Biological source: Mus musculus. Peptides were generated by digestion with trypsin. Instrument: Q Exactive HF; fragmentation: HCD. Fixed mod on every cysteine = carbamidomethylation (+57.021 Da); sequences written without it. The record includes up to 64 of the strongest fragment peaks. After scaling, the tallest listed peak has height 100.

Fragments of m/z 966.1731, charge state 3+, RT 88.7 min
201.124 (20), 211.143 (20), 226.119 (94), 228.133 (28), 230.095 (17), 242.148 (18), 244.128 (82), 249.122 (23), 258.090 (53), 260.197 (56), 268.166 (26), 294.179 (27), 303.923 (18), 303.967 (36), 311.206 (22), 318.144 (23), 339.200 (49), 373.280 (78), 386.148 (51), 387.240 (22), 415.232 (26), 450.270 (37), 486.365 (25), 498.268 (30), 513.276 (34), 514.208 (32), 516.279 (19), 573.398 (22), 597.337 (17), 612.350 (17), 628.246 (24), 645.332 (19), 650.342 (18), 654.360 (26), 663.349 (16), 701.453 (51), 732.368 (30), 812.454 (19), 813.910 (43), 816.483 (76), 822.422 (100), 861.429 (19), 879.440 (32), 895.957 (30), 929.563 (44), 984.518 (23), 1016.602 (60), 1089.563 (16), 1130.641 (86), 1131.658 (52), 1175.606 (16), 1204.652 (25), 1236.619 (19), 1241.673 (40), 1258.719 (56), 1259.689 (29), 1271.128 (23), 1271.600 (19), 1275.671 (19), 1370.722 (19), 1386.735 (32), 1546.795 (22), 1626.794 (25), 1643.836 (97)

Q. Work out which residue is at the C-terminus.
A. Lysine, K.

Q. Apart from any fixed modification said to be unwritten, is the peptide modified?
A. No.

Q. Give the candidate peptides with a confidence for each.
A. GVSLPLGFTFSFPCQQNSLDQSILLK
P(correct): 99%

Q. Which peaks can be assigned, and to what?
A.
201.124  int. SL
211.143  int. LP
226.119  b3-H2O
230.095  int. PC-CO
244.128  b3
249.122  int. FT
258.090  int. PC
260.197  y2
268.166  int. PLG
339.200  b4-H2O
373.280  y3
386.148  int. PCQ
415.232  int. PLGF
486.365  y4
514.208  int. PCQQ
516.279  int. PLGFT
573.398  y5
628.246  int. PCQQN
663.349  int. PLGFTF
701.453  y6
813.910  y14-NH3^2
816.483  y7
822.422  y14^2
895.957  y15^2
929.563  y8
1016.602  y9
1130.641  y10
1241.673  y11-NH3
1258.719  y11
1370.722  y24^2
1386.735  y12
1546.795  y13
1626.794  y14-NH3
1643.836  y14

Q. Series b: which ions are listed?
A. b3.